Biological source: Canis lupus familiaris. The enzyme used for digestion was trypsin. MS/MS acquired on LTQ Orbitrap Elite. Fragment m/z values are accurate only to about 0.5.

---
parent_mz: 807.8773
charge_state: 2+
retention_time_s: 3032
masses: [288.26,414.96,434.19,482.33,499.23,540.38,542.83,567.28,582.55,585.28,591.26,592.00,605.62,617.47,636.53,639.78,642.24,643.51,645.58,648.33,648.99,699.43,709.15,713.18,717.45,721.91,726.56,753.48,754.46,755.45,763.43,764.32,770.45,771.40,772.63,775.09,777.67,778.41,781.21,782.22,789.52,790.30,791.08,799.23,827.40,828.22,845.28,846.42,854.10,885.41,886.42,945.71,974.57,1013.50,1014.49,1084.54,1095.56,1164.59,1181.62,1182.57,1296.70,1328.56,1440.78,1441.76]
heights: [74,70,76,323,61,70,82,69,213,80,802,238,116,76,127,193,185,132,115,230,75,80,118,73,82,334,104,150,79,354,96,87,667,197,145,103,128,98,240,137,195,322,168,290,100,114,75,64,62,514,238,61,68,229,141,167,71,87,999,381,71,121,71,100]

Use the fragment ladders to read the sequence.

The neutral mass calculated from the precursor m/z 807.8773 and charge 2+ is 1613.740 Da.

y series, read from the C-terminus, beginning at water plus a proton (19.018):
y2 288.26: +269.24 = a gap that may be L/I + R (this step gives no order)
y3 482.33: +194.07 = H(+57.02)
y4 642.24: +159.91 = C(+57.02)
y5 770.45: +128.21 = K/Q
y6 885.41: +114.96 = D
y7 1013.50: +128.09 = K/Q
y8 1084.54: +71.04 = A
y9 1181.62: +97.08 = P
Beyond the last y ion, up to the whole peptide (MH+): 433.13 = an open gap

Stepping through the b ions from the N-terminus, beginning from a proton (1.007):
b 434.19: +433.18 = an open gap
b 845.28: +411.09 = an open gap
b 1440.78: +595.50 = an open gap
From the last b ion to the whole peptide (MH+ - H2O): 155.96 = R

From b 1440.78, y 288.26 and the neutral mass: 113.29 = L/I

Together the steps give [433.18]PA(K/Q)D(K/Q)C(+57.02)H(+57.02)LR, with each open stretch written as its mass. Mass does not tell L from I, so L stands for either.

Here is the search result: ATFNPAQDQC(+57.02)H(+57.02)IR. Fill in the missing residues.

433.18: ATFN, 433.196 by calculation
Peptide mass: 1613.737 Da (calculated).

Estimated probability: 90%
Ions assigned: {"y9+": 1181.62, "y9++": 591.26, "y5+": 770.45, "y6+": 885.41, "y9+ isotope": 1182.57, "y11++": 721.91, "y3+": 482.33, "parent-H2O++": 799.23, "y6+ isotope": 886.42, "y10++": 648.33, "y7+": 1013.50, "y5+ isotope": 771.40, "y4+": 642.24, "y8+": 1084.54, "y5-NH3+": 753.48, "y7+ isotope": 1014.49, "b8-H2O+": 827.40, "y12-H2O++": 763.43, "y9-NH3+": 1164.59, "y8++": 542.83, "b6-NH3+": 585.28, "y5-NH3+ isotope": 754.46, "b4+": 434.19, "b8+": 845.28, "y2+": 288.26, "b12+": 1440.78}